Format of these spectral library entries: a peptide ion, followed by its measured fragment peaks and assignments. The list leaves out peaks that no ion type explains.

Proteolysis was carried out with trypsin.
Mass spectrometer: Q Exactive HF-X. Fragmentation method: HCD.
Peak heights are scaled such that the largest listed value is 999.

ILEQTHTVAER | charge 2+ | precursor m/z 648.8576
110.073 136 imm H
129.115 122 imm R
175.122 475 y1
199.183 999 a2
227.178 781 b2
304.165 132 y2
356.222 147 b3
375.199 276 y3
462.246 296 y8-H2O^2
462.738 197 y8-NH3^2
471.246 199 y8^2
474.275 286 y4
526.766 851 y9-H2O^2
535.771 835 y9^2
575.328 457 y5
592.315 776 y10^2
639.858 410 p-H2O^2
640.339 273 p-NH3^2
712.383 877 y6
813.432 704 y7
941.493 464 y8
1052.521 147 y9-H2O
1070.535 898 y9
Estimated probability: 99%

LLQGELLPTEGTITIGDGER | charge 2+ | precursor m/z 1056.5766
101.073 63 imm Q
175.121 31 y1
186.089 26 int QG
199.183 61 a2
227.178 68 b2
242.153 46 int LQ
300.159 106 int GEL
315.134 78 int QGE
355.238 71 b3
361.187 193 y3
385.250 30 int ITIG
413.245 112 int GELL
428.219 107 int LQGE
513.311 59 a5
523.295 45 b5-H2O
524.279 160 b5-NH3
533.238 121 y5
541.306 157 b5
626.395 75 a6
636.379 41 b6-H2O
637.365 92 b6-NH3
646.326 29 y6
654.390 217 b6
673.342 37 y13^2
739.483 51 a7
747.373 78 y7
749.471 35 b7-H2O
750.455 27 b7-NH3
767.476 98 b7
860.457 20 y8
1018.530 96 y10
1047.576 44 p-H2O^2
1248.622 30 y12
1327.666 48 y13-H2O
1345.676 999 y13
1458.761 153 y14
1571.851 61 y15
1757.925 31 y17
Estimated probability: 99%

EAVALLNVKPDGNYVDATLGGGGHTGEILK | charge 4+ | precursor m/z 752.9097
129.104 499 y1-H2O
130.088 107 y1-NH3
136.078 479 imm Y
143.120 93 int AV-CO
147.115 259 y1
171.115 144 int AV
173.094 372 a2
183.079 206 b2-H2O
185.131 100 int AL
201.090 756 b2
228.137 302 int LN
260.200 144 y2
270.112 122 int PDG
282.149 636 b3-H2O
288.122 107 int DAT
300.159 363 b3
327.207 162 int LNV
341.223 94 int LLN
353.187 804 b4-H2O
371.197 174 b4
466.272 349 b5-H2O
484.281 97 b5
484.768 116 y10^2
513.279 319 y11^2
569.822 246 y12^2
620.348 183 y13^2
655.862 155 y14^2
660.403 102 y6
713.380 279 y15^2
762.917 103 y16^2
804.753 137 y24^3
842.452 153 y25^3
911.506 120 y9
968.530 256 y10
1025.550 999 y11
1036.022 409 y21^2
1138.637 254 y12
1239.692 134 y13
1425.754 117 y15
Estimated probability: 99%

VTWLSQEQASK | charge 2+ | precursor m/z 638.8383
102.057 56 imm E
129.104 179 y1-H2O
130.088 66 y1-NH3
147.115 230 y1
159.094 843 imm W
173.131 310 a2
183.116 51 b2-H2O
201.126 277 b2
216.101 152 int SQ
234.147 80 y2
258.112 55 int QE
260.143 112 int TW-CO
272.179 249 int WL-CO
288.138 183 int TW
300.173 97 int WL
305.186 108 y3
369.197 380 b3-H2O
387.208 126 b3
401.222 37 int TWL
433.247 99 y4
530.268 117 y9-NH3^2
538.777 69 y9^2
562.291 100 y5
673.326 40 y6-NH3
690.350 130 y6
760.357 40 y7-NH3
777.383 999 y7
890.468 540 y8
1076.552 316 y9
1177.601 72 y10
Estimated probability: 99%